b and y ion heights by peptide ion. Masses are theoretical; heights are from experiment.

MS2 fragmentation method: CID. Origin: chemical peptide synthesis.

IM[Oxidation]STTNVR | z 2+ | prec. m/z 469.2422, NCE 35
175.119 = 0.030 y1
261.127 = 0.160 b2
274.187 = 0.010 y2
348.159 = 0.050 b3
388.230 = 0.020 y3
412.700 = 0.120 y7²⁺
449.206 = 0.040 b4
489.278 = 0.060 y4
550.254 = 0.040 b5
590.326 = 0.090 y5
664.297 = 0.010 b6
677.358 = 1.000 y6
763.365 = 0.020 b7
824.393 = 0.050 y7

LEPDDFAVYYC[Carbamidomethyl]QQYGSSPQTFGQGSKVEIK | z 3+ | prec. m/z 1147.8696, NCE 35
546.806 = 0.037 y10²⁺
709.886 = 0.148 y13²⁺
717.309 = 0.037 b6
753.402 = 0.074 y14²⁺
760.456 = 0.037 y7
825.428 = 0.111 y16²⁺
887.415 = 0.074 b8
888.515 = 0.074 y8
906.960 = 0.148 y17²⁺
945.536 = 0.037 y9
970.989 = 0.222 y18²⁺
1035.019 = 0.111 y19²⁺
1050.478 = 0.074 b9
1092.605 = 0.148 y10
1115.034 = 0.296 y20²⁺
1196.566 = 0.407 y21²⁺
1213.541 = 0.037 b10
1278.097 = 1.000 y22²⁺
1327.631 = 0.370 y23²⁺
1363.150 = 0.296 y24²⁺
1373.572 = 0.074 b11
1436.684 = 0.148 y25²⁺
1501.630 = 0.037 b12
1505.796 = 0.074 y14
1527.185 = 0.074 b27²⁺
1591.706 = 0.037 b28²⁺
1600.238 = 0.667 y28²⁺
1648.248 = 0.074 b29²⁺

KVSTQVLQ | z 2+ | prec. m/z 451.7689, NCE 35
147.076 = 0.290 y1
228.171 = 0.050 b2
260.160 = 0.250 y2
315.203 = 0.040 b3
322.192 = 0.020 b6²⁺
359.229 = 0.110 y3
378.734 = 0.070 b7²⁺
416.250 = 0.200 b4
487.287 = 0.090 y4
544.309 = 0.120 b5
588.335 = 0.040 y5
643.377 = 0.340 b6
675.367 = 0.900 y6
756.461 = 1.000 b7
774.436 = 0.050 y7

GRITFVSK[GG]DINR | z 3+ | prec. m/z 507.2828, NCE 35
175.119 = 0.070 y1
214.130 = 0.020 b2
288.169 = 0.010 b5²⁺
289.162 = 0.240 y2
327.214 = 0.020 b3
337.703 = 0.070 b6²⁺
380.209 = 0.360 y5²⁺
381.219 = 0.070 b7²⁺
402.246 = 0.350 y3
423.725 = 0.780 y6²⁺
428.262 = 0.100 b4
473.259 = 0.160 y7²⁺
517.273 = 0.730 y4
546.793 = 0.020 y8²⁺
559.801 = 0.160 b9²⁺
575.330 = 0.470 b5
597.317 = 0.010 y9²⁺
616.343 = 0.120 b10²⁺
653.859 = 0.030 y10²⁺
673.365 = 0.060 b11²⁺
674.398 = 1.000 b6
731.910 = 0.020 y11²⁺
759.411 = 0.140 y5
761.430 = 0.250 b7
846.443 = 0.310 y6
945.511 = 0.010 y7

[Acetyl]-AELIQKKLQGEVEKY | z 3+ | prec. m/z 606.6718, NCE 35
182.081 = 0.040 y1
243.098 = 0.210 b2
310.176 = 0.100 y2
356.182 = 0.440 b3
427.261 = 0.010 b7²⁺
439.219 = 0.020 y3
469.266 = 0.220 b4
483.251 = 0.030 y8²⁺
483.803 = 0.070 b8²⁺
538.287 = 0.060 y4
547.298 = 0.050 y9²⁺
547.832 = 0.070 b9²⁺
576.343 = 0.070 b10²⁺
611.346 = 0.060 y10²⁺
640.864 = 0.020 b11²⁺
667.330 = 0.170 y5
675.375 = 0.160 y11²⁺
690.398 = 0.090 b12²⁺
724.351 = 0.210 y6
725.419 = 0.070 b6
731.917 = 0.550 y12²⁺
754.920 = 0.400 b13²⁺
788.459 = 0.220 y13²⁺
818.967 = 1.000 b14²⁺
852.410 = 0.100 y7
853.514 = 0.170 b7
965.494 = 0.050 y8
966.598 = 0.060 b8
1093.589 = 0.020 y9
1094.657 = 0.030 b9

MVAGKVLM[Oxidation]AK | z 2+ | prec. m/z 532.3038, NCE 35
218.150 = 0.030 y2
231.116 = 0.180 b2
302.153 = 0.080 b3
353.220 = 0.020 y6²⁺
359.175 = 0.030 b4
365.185 = 0.050 y3
381.731 = 0.030 y7²⁺
417.249 = 1.000 y8²⁺
459.251 = 0.020 b9²⁺
466.784 = 0.250 y9²⁺
478.269 = 0.130 y4
487.270 = 0.060 b5
577.338 = 0.250 y5
586.338 = 0.070 b6
699.422 = 0.060 b7
705.433 = 0.090 y6
762.454 = 0.270 y7
833.491 = 0.710 y8
846.458 = 0.050 b8
917.495 = 0.060 b9
932.560 = 0.060 y9

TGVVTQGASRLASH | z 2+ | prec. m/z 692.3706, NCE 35
243.109 = 0.150 y2
258.145 = 0.160 b3
314.146 = 0.100 y3
357.213 = 0.060 b4
371.204 = 0.020 y7²⁺
399.714 = 0.030 y8²⁺
427.230 = 0.100 y4
458.261 = 0.080 b5
463.744 = 0.050 y9²⁺
479.259 = 0.080 b10²⁺
514.268 = 0.190 y10²⁺
535.801 = 0.080 b11²⁺
563.802 = 0.250 y11²⁺
571.320 = 0.130 b12²⁺
583.331 = 0.180 y5
586.320 = 0.070 b6
613.336 = 0.140 y12²⁺
614.836 = 0.160 b13²⁺
641.847 = 0.180 y13²⁺
643.341 = 0.240 b7
670.363 = 1.000 y6
714.378 = 0.040 b8
741.400 = 0.160 y7
798.422 = 0.530 y8
801.410 = 0.040 b9
926.480 = 0.310 y9
957.511 = 0.180 b10
1027.528 = 0.440 y10
1070.595 = 0.190 b11
1126.596 = 0.080 y11
1141.632 = 0.590 b12
1228.664 = 0.800 b13

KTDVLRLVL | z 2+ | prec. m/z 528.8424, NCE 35
230.150 = 0.050 b2
231.170 = 0.020 y2
344.254 = 0.010 y3
345.177 = 0.120 b3
357.219 = 0.040 b6²⁺
414.271 = 0.100 y7²⁺
444.245 = 0.040 b4
463.295 = 1.000 b8²⁺
464.795 = 0.020 y8²⁺
500.355 = 0.170 y4
557.329 = 0.020 b5
613.440 = 0.210 y5
712.508 = 0.260 y6
713.430 = 0.160 b6
826.515 = 0.040 b7
827.535 = 0.430 y7
925.583 = 0.030 b8
928.583 = 0.720 y8

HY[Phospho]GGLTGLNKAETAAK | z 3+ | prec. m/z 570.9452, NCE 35
218.150 = 0.120 y2
289.187 = 0.070 y3
355.139 = 0.090 b6²⁺
359.708 = 0.090 y7²⁺
381.096 = 0.320 b2
383.650 = 0.040 b7²⁺
390.235 = 0.360 y4
416.730 = 0.210 y8²⁺
438.117 = 0.030 b3
440.192 = 0.040 b8²⁺
473.272 = 0.090 y9²⁺
495.139 = 0.120 b4
497.213 = 0.030 b9²⁺
501.783 = 0.270 y10²⁺
519.277 = 0.280 y5
552.306 = 0.400 y11²⁺
561.261 = 0.090 b10²⁺
590.314 = 0.950 y6
596.779 = 0.180 b11²⁺
608.223 = 0.390 b5
608.848 = 0.130 y12²⁺
637.359 = 0.030 y13²⁺
661.300 = 0.200 b12²⁺
665.870 = 0.440 y14²⁺
709.271 = 0.190 b6
711.824 = 0.060 b13²⁺
718.409 = 0.360 y7
747.343 = 0.140 b14²⁺
766.292 = 0.490 b7
782.861 = 0.150 b15²⁺
787.385 = 1.000 y15²⁺
832.452 = 0.430 y8
879.376 = 0.410 b8
945.536 = 0.030 y9
993.419 = 0.260 b9
1002.558 = 0.060 y10
1103.605 = 0.020 y11
1121.514 = 0.010 b10

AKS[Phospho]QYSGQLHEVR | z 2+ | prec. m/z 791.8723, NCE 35
274.187 = 0.550 y2
367.138 = 0.030 b3
373.149 = 0.020 b6²⁺
391.219 = 0.050 y6²⁺
401.660 = 0.110 b7²⁺
403.230 = 1.000 y3
463.246 = 0.090 y8²⁺
495.196 = 0.130 b4
522.232 = 0.120 b9²⁺
540.289 = 0.750 y4
544.778 = 0.280 y9²⁺
608.807 = 0.460 y10²⁺
653.373 = 0.320 y5
658.260 = 0.610 b5
692.306 = 0.780 y11²⁺
704.816 = 0.290 b12²⁺
745.292 = 0.190 b6
756.354 = 0.090 y12²⁺
781.432 = 0.350 y6
838.453 = 0.460 y7
925.485 = 0.400 y8
930.372 = 0.070 b8
1043.456 = 0.220 b9
1088.548 = 0.310 y9
1180.515 = 0.200 b10
1216.607 = 0.980 y10
1309.557 = 0.100 b11
1383.605 = 0.140 y11
1408.626 = 0.160 b12

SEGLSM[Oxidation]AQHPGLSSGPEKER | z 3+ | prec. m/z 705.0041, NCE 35
217.082 = 0.050 b2
274.103 = 0.110 b3
387.187 = 0.050 b4
401.706 = 0.020 y7²⁺
432.257 = 0.020 y3
445.222 = 0.020 y8²⁺
474.219 = 0.020 b5
578.801 = 0.280 y11²⁺
612.788 = 0.010 b12²⁺
621.255 = 0.020 b6
647.331 = 0.170 y12²⁺
656.304 = 0.010 b13²⁺
658.352 = 0.040 y5
692.292 = 0.030 b7
711.360 = 0.010 y13²⁺
715.373 = 0.030 y6
746.879 = 0.280 y14²⁺
802.405 = 0.050 y7
820.351 = 0.250 b8
841.378 = 0.010 b17²⁺
863.912 = 1.000 y16²⁺
889.437 = 0.050 y8
920.455 = 0.060 y17²⁺
948.965 = 0.600 y18²⁺
957.409 = 0.070 b9
969.947 = 0.020 b19²⁺
1059.543 = 0.010 y10
1156.596 = 0.050 y11

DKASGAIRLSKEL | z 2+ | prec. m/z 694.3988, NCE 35
244.129 = 0.060 b2
261.145 = 0.010 y2
315.166 = 0.080 b3
389.239 = 0.050 y3
402.198 = 0.040 b4
459.220 = 0.030 b5
476.271 = 0.040 y4
493.803 = 0.010 y9²⁺
500.283 = 0.020 b10²⁺
530.257 = 0.050 b6
537.319 = 0.020 y10²⁺
564.330 = 0.430 b11²⁺
572.838 = 0.190 y11²⁺
589.356 = 0.050 y5
628.852 = 0.660 b12²⁺
636.885 = 1.000 y12²⁺
643.341 = 0.070 b7
745.457 = 0.170 y6
799.442 = 0.090 b8
858.541 = 0.140 y7
912.526 = 0.100 b9
929.578 = 0.110 y8
986.599 = 0.250 y9
999.558 = 0.110 b10
1073.631 = 0.460 y10
1127.653 = 0.100 b11
1144.668 = 0.350 y11

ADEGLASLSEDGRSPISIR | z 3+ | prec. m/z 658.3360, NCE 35
316.114 = 0.020 b3
373.135 = 0.020 b4
414.756 = 0.010 y7²⁺
443.267 = 0.070 y8²⁺
486.219 = 0.100 b5
488.319 = 0.010 y4
500.780 = 0.030 y9²⁺
557.257 = 0.080 b6
565.302 = 0.150 y10²⁺
585.372 = 0.050 y5
608.818 = 0.260 y11²⁺
644.289 = 0.040 b7
665.360 = 0.080 y12²⁺
672.404 = 0.020 y6
694.818 = 0.020 b14²⁺
708.876 = 0.540 y13²⁺
743.344 = 0.020 b15²⁺
744.394 = 1.000 y14²⁺
757.373 = 0.040 b8
799.886 = 0.020 b16²⁺
800.936 = 0.120 y15²⁺
828.505 = 0.010 y7
829.447 = 0.360 y16²⁺
844.405 = 0.020 b9
885.526 = 0.020 y8
893.968 = 0.200 y17²⁺
951.482 = 0.020 y18²⁺
1088.474 = 0.020 b11